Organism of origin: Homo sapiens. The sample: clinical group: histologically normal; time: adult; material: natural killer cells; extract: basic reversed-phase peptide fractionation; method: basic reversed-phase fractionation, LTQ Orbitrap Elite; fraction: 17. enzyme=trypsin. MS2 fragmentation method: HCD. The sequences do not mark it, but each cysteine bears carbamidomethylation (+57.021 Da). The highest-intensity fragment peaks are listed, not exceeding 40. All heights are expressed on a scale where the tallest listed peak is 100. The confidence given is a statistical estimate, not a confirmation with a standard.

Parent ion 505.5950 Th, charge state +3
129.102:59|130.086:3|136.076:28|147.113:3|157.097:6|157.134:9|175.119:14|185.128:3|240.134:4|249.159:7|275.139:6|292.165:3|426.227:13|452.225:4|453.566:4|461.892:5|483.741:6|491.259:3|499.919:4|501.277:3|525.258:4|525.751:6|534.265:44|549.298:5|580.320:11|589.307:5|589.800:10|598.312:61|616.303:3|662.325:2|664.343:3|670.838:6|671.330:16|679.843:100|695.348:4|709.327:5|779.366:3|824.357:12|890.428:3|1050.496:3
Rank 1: (carb)-IYKTDRDKYNR
Confidence: confident, 99%
Also possible: none
Modifications: carbamylation on the N-terminus
Precursor error: -0.4 ppm
Matched intensity: 85%
Bonds covered: 9 of 10
Protein's organism: Homo sapiens
Measured neutral mass: 1513.763 Da
Order not fixed by the main ion series: Y9-N10
Peak assignments: y10++ 679.843; y9++ 598.312; a1 129.102; y8++ 534.265; Imm-Y 136.076; y10-NH3++ 671.330; y1 175.119; y6++ 426.227; y4 580.320; y9-NH3++ 589.800; b1 157.097; b10++ 670.838; y7++ 483.741; y8-NH3++ 525.751; y9-H2O++ 589.307; b4 549.298; precursor-NH3+++ 499.919; y8-H2O++ 525.258; y10+++ 453.566; y3 452.225; y5 695.348; y8-NH3 1050.496; a2 292.165; int KTDR 501.277; b10-NH3++ 662.325